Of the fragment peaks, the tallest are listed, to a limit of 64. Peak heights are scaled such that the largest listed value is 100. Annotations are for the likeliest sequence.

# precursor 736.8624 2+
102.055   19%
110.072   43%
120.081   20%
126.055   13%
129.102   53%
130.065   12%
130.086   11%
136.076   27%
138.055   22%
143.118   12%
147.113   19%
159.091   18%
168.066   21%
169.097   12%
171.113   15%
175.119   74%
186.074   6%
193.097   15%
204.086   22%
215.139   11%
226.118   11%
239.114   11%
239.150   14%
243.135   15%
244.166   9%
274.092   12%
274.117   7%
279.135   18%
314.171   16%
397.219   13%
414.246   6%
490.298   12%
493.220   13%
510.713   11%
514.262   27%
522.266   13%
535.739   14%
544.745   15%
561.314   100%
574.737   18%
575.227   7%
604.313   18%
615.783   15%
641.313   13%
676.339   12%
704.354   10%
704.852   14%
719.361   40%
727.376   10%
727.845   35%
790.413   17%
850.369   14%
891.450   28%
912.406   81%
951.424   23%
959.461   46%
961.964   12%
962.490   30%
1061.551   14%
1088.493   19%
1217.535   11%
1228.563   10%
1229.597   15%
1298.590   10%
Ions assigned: 102.055 -> immonium E | 120.081 -> immonium F | 175.119 -> y1 | 239.150 -> b2-NH3 | 397.219 -> y4-NH3 | 414.246 -> y4 | 514.262 -> b4 | 535.739 -> y10-H2O 2+ | 544.745 -> y10 2+ | 561.314 -> y5 | 676.339 -> y6 | 727.845 -> p-H2O 2+ | 912.406 -> b8 | 959.461 -> y9 | 1088.493 -> y10 | 1217.535 -> y11 | 1298.590 -> b12
Match: VREEPGEDFPAAR (confidence 0.99)
PTMs: none | Molecular formula: C63H97N19O22 | Precursor error: +3.2 ppm | From protein: Transferrin receptor protein 1 (TFRC, P02786) | Residues: 108-120 | Species: Homo sapiens | Peptide ends: one end was not made by the enzyme

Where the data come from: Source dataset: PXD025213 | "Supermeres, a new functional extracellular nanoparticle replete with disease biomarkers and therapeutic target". The biological source of the sample is Homo sapiens. The proteins were cleaved with trypsin. Measured on Q Exactive Plus (HCD).